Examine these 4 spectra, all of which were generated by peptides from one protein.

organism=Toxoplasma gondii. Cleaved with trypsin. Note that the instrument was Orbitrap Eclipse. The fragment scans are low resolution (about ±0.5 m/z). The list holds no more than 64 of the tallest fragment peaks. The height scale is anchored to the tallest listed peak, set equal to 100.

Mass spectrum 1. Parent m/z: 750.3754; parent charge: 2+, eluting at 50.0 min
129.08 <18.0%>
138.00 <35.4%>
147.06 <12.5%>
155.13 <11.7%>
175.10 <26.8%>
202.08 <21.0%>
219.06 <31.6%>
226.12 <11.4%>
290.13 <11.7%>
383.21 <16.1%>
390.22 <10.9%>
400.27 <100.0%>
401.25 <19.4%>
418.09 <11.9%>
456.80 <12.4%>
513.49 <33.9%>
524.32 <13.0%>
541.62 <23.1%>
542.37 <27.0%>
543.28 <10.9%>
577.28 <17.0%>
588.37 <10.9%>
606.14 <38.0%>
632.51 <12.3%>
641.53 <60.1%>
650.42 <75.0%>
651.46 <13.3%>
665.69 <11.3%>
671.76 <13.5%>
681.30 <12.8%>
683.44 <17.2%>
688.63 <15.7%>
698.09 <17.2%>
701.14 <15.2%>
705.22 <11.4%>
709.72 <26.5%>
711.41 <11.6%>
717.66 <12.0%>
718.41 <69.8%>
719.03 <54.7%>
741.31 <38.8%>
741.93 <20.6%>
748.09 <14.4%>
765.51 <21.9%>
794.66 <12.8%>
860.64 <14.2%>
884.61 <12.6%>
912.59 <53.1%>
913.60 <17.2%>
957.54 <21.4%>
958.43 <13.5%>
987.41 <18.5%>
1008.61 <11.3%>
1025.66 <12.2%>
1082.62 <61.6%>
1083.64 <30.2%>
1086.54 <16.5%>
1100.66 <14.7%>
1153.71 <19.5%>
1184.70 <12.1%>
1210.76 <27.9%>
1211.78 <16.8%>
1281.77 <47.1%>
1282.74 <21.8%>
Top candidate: AM(+15.99)AGAGLFDHLPQR
Probability correct: 0.99
Peak identities: 175.10 y1, 219.06 b2, 290.13 b3, 390.22 a5, 400.27 y3 or b5-18, 456.80 y7^2, 513.49 y4 or y8^2, 588.37 b7, 606.14 y11^2, 632.51 y5-18 or y12-18^2, 641.53 y12^2, 650.42 y5, 651.46 y5 isotope, 741.31 precursor-18^2, 765.51 y6, 912.59 y7, 913.60 y7 isotope, 987.41 b10, 1008.61 y8-17, 1025.66 y8, 1082.62 y9, 1083.64 y9 isotope, 1100.66 b11, 1153.71 y10, 1210.76 y11, 1211.78 y11 isotope, 1281.77 y12, 1282.74 y12 isotope

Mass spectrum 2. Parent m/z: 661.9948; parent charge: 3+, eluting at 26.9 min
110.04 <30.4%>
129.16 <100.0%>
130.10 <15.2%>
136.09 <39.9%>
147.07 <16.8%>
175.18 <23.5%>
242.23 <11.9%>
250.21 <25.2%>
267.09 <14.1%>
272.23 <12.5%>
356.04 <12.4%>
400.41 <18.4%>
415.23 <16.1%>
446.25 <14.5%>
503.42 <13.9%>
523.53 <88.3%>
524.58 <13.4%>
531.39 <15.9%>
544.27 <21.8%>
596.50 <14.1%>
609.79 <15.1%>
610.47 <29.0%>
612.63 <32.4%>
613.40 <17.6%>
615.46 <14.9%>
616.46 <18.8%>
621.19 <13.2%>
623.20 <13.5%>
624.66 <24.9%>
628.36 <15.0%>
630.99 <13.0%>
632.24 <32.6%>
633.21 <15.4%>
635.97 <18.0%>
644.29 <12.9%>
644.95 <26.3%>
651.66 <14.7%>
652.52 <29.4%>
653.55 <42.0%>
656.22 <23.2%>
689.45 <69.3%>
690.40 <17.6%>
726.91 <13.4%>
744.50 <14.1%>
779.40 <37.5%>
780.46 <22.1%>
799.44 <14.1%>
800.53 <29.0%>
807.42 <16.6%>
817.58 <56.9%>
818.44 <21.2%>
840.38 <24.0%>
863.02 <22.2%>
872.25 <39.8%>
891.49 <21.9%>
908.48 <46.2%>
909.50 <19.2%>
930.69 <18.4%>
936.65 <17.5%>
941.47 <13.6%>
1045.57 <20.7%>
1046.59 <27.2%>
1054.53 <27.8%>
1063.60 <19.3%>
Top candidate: IKEEDEM(+15.99)YLQGTEVKR
Probability correct: 0.99
Peak identities: 136.09 imm(Y), 175.18 y1, 242.23 b2, 446.25 b7^2, 531.39 y4, 615.46 b5 or y5-17, 621.19 y10^2, 624.66 y15^3, 632.24 y5, 633.21 y5 isotope, 656.22 precursor-18^3, 689.45 y6, 690.40 y6 isotope, 744.50 b6, 807.42 y13^2, 817.58 y7, 818.44 y7 isotope, 872.25 y14^2, 891.49 b7, 930.69 y8, 1054.53 b8

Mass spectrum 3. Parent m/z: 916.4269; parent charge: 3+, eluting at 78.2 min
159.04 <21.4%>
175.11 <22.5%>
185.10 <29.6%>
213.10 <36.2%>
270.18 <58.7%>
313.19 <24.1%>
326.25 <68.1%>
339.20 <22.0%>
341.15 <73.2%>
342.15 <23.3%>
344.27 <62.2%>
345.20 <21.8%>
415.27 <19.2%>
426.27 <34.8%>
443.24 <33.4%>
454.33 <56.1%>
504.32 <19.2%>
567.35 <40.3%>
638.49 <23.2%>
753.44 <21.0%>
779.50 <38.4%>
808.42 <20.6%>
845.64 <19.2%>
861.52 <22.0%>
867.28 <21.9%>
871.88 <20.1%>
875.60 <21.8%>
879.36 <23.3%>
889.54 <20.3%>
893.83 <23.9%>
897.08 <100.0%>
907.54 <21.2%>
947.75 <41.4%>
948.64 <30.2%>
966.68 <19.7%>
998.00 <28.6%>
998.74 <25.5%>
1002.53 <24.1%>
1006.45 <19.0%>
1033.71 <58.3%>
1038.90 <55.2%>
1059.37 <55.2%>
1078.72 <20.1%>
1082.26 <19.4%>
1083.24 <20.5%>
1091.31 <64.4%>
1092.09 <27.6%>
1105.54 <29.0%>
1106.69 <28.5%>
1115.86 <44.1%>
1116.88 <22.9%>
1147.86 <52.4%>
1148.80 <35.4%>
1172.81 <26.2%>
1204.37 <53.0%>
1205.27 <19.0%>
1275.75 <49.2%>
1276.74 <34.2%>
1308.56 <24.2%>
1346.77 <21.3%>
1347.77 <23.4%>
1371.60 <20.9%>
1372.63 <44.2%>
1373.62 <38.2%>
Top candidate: DPGALLDATGM(+15.99)DDLAGLDDNKEESIR
Probability correct: 0.99
Peak identities: 175.11 y1, 185.10 a2, 213.10 b2, 270.18 b3, 313.19 a4, 341.15 b4, 454.33 b5, 504.32 y4, 567.35 b6, 638.49 y11^2, 753.44 b8, 845.64 y15^2, 875.60 y7, 879.36 b18^2, 947.75 y17^2, 998.00 y18^2, 1033.71 y19^2, 1082.26 y20-18^2, 1091.31 y20^2, 1105.54 y9, 1147.86 y21^2, 1204.37 y22^2, 1275.75 y11, 1276.74 y11 isotope, 1346.77 y12

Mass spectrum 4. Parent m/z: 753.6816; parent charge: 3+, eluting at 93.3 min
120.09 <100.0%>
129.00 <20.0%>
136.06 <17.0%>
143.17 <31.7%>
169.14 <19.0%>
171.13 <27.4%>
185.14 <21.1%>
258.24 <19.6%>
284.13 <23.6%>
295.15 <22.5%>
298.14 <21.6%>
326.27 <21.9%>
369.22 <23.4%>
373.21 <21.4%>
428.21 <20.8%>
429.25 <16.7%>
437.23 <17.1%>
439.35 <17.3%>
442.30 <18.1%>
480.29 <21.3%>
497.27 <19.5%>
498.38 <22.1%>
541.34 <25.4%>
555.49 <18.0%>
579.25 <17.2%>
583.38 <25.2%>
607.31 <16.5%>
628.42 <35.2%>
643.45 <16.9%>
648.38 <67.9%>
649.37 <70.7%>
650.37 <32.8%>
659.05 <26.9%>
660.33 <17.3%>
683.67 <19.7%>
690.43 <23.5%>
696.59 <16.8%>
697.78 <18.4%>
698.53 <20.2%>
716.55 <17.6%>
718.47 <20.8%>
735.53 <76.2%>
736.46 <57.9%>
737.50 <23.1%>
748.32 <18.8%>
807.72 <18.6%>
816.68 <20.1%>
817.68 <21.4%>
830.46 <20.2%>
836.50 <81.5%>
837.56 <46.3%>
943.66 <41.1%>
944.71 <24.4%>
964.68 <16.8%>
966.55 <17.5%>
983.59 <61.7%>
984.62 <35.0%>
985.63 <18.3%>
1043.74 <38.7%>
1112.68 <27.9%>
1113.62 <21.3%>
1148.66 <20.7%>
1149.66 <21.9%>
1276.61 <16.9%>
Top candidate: GLAGELSPDC(+57.02)FEFTSPADAFK
Probability correct: 0.99
Peak identities: 120.09 imm(F), 143.17 a2, 171.13 b2, 428.21 b5, 480.29 y4, 541.34 b6, 628.42 b7, 648.38 y6, 735.53 y7, 816.68 y14^2, 836.50 y8, 837.56 y8 isotope, 966.55 y9-17, 983.59 y9, 984.62 y9 isotope, 1112.68 y10, 1113.62 y10 isotope, 1276.61 b12

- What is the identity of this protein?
  Kinesin heavy chain, putative (TGME49_273560, A0A125YU28).